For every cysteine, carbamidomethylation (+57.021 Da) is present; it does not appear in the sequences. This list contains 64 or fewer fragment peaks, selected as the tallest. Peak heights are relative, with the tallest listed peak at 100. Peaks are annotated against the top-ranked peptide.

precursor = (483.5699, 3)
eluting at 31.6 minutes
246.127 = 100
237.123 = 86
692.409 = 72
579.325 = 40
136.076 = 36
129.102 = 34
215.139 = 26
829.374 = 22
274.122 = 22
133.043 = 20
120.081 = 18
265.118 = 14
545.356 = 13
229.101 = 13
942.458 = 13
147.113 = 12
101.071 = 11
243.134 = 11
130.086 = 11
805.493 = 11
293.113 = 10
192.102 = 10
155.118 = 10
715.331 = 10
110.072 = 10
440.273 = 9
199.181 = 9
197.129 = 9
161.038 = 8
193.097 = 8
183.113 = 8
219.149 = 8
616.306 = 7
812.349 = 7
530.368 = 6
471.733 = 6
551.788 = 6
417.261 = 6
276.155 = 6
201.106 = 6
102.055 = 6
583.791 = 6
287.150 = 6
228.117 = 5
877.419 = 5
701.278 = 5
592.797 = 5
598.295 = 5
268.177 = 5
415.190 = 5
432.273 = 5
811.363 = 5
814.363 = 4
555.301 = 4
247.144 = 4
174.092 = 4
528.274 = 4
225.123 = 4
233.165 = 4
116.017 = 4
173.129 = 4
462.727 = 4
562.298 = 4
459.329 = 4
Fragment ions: 102.055 [imm(E)], 110.072 [imm(H)], 129.102 [y1-H2O], 130.086 [y1-NH3], 133.043 [imm(C(cam))], 136.076 [imm(Y)], 147.113 [y1], 237.123 [a2], 265.118 [b2], 415.190 [y6++], 440.273 [y3], 462.727 [y7-H2O++], 471.733 [y7++], 528.274 [y8++], 555.301 [y4], 583.791 [y9-H2O++], 592.797 [y9++], 715.331 [y5], 811.363 [y6-H2O], 812.349 [y6-NH3], 829.374 [y6], 942.458 [y7]
ID: TYELLNCDRHK
Reliability: very strong, 99%
PTMs: only the fixed ones | Calculated mass: 1447.6878 Da | Precursor mass error: +0.1 ppm | Share of listed intensity explained: 38% | Bonds covered: 8 of 10 | From protein: Ribosomal RNA small subunit methyltransferase NEP1 (Emg1, O35130) | Protein positions: 60-70 | Measured neutral mass: 1447.688 Da | Order taken from the database: T1-Y2, R9-H10

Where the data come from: Sample organism: Mus musculus. Recorded for this sample: fraction: SAX fraction pH 11. Digest: trypsin. Peptides were fragmented with HCD.